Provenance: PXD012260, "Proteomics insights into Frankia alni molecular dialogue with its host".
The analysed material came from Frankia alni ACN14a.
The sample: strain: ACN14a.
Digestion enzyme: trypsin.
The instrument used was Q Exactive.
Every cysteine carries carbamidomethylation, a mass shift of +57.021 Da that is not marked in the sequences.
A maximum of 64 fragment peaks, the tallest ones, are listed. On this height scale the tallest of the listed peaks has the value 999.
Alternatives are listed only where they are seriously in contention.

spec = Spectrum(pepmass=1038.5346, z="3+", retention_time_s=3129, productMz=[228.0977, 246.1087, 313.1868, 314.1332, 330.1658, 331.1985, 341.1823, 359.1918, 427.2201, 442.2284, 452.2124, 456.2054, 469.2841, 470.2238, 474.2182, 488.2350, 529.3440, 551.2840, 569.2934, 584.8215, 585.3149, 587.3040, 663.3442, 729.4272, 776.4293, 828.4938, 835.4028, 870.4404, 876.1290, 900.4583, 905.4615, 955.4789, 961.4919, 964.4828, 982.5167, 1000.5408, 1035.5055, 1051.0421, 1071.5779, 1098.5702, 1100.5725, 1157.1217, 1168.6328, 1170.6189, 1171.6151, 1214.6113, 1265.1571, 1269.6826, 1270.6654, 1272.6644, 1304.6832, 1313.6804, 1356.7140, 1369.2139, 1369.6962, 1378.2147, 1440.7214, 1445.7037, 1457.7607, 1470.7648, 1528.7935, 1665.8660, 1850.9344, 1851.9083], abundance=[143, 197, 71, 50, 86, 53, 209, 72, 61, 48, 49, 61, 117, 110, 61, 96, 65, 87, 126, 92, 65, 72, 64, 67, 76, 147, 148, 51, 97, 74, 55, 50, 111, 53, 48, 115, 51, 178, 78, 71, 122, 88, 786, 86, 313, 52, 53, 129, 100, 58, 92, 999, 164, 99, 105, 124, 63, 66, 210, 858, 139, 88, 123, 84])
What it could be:
  SASLEPTDIVHINAHATSTPAGDVAEAVALR	0.99
Modified residues: none
Chemical formula: C133H217N39O47
Precursor mass error: +1.0 ppm
Explained intensity: 64%
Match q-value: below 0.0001
Protein: Beta-ketoacyl-ACP synthase II (fab, Q0RE11)
Precursor neutral mass: 3112.582 Da
Residues the ladder does not order: S1-S3, T7-D8, N13-A14, G22-D23, A25-E26, A27-R31
Fragment ions:
228.10  b3-H2O
246.11  b3
314.13  internal PTD
330.17  internal SLE
331.20  a4
341.18  b4-H2O
359.19  b4
427.22  internal SLEP
470.22  b5-H2O
488.24  b5
529.34  y5
584.82  y12 2+
663.34  internal PTDIVH
729.43  y7
828.49  y8
870.44  b17-H2O 2+
964.48  b19-H2O 2+
982.52  y20 2+
1000.54  y10
1051.04  y21 2+
1071.58  y11
1100.57  y22 2+
1157.12  y23 2+
1168.63  y12
1265.16  y25 2+
1269.68  y13
1304.68  y26-H2O 2+
1313.68  y26 2+
1356.71  y14
1369.21  y27-H2O 2+
1369.70  y27-NH3 2+
1378.21  y27 2+
1440.72  y15-NH3
1457.76  y15
1528.79  y16
1665.87  y17
1850.93  y19